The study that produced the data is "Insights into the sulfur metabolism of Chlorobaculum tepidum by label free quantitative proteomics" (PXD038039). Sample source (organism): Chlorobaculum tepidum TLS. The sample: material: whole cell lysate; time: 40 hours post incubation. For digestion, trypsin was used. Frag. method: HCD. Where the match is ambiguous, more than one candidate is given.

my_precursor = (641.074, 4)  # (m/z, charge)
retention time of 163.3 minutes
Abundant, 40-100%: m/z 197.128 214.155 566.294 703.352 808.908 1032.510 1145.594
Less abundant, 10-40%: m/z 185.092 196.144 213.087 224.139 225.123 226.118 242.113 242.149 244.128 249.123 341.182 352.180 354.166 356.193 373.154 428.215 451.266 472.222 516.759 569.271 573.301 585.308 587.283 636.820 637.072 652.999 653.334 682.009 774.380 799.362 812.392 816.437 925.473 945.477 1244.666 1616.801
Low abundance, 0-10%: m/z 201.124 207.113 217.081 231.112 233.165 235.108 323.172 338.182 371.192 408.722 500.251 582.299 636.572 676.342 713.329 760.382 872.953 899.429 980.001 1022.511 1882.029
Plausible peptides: {"QIEFSPDKPGSMVISEIHDLYR": 0.99}
Chemical formula: C114H177N29O36S
Matched intensity: 76%
Cleavages seen: 15 of 21
Source protein: Elongation factor G (fusA-2, Q8KG26)
Explained peaks:
185.092,int SP
201.124,int IS
207.113,int FS-28
213.087,int PD
214.155,a_2
217.081,int SE
224.139,b_2-18
225.123,b_2-17
235.108,int FS
242.113,int PGS
242.149,b_2
244.128,int DK
338.182,y_2
341.182,int PDK
352.180,y_5^2
354.166,b_3-17
371.192,b_3
373.154,int PGSM
408.722,y_6^2
428.215,int SPDK
451.266,y_3
472.222,int PGSMV
500.251,b_4-18
516.759,y_8^2
566.294,y_4
573.301,y_9^2
585.308,int PGSMVI
587.283,b_5-18
636.572,prec-18^4
636.820,prec-17^4
637.072,prec-17^4 M+1
652.999,y_17^3
653.334,y_17^3 M+1
682.009,y_18^3
703.352,y_5
760.382,y_13^2
799.362,b_7-18
808.908,b_15^2
816.437,y_6
872.953,y_15^2
1022.511,y_18^2
1032.510,y_8
1145.594,y_9
1244.666,y_10
1616.801,b_15